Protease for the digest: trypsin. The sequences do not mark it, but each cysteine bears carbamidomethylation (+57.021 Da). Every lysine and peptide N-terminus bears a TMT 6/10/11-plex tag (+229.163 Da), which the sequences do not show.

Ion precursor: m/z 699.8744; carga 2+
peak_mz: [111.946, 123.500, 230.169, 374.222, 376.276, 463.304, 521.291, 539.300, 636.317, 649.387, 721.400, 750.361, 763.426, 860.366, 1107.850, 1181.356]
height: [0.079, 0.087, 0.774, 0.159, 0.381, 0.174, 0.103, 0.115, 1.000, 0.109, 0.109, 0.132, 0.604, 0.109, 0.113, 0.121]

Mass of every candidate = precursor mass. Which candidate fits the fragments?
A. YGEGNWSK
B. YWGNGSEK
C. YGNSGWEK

Answer: A
Compare the matched b and y ions: 6 for A, 2 for B and 1 for C.

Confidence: 0.98
Peak labels: 376.276 y1; 463.304 y2; 649.387 y3; 763.426 y4; 636.317 b4; 750.361 b5; 230.169 intact tag